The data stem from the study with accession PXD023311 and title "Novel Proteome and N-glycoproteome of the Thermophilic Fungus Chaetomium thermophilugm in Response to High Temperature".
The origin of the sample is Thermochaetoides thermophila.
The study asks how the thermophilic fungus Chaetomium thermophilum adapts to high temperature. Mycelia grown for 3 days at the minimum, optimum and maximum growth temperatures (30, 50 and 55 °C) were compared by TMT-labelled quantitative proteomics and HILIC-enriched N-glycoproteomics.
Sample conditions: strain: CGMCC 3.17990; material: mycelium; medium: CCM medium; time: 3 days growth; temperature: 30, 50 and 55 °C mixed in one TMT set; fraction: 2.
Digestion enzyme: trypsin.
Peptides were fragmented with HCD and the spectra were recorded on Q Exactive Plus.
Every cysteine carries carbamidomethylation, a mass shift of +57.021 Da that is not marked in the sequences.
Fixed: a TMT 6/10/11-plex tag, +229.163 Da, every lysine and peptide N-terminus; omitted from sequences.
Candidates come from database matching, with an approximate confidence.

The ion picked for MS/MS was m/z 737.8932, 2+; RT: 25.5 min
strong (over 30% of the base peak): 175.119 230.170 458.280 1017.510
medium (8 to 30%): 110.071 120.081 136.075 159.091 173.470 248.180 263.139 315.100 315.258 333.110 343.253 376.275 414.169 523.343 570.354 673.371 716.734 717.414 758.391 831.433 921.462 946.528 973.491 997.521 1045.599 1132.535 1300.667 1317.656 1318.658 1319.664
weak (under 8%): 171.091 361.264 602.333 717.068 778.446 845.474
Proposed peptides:
1) LN(deam)WASGGGLVDR - 99%
PTMs: deamidation on N2 | Chemical formula: C62[13C]4H104N17[15N]O20 | Monoisotopic mass: 1473.7779 Da | Intensity explained: 50% | Backbone bonds with an ion: 5 of 11 | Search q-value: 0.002 | Organism: Chaetomium thermophilum | Order not fixed by the main ion series: A4-G8, L9-D11
Annotation: 458.280 = b(2), 1017.510 = y(10), 230.170 = tag ion, 175.119 = y(1), 1132.535 = y(11), 343.253 = b(1), 315.258 = a(1), 973.491 = b(8), 1300.667 = b(11), 831.433 = y(9), 159.091 = immonium W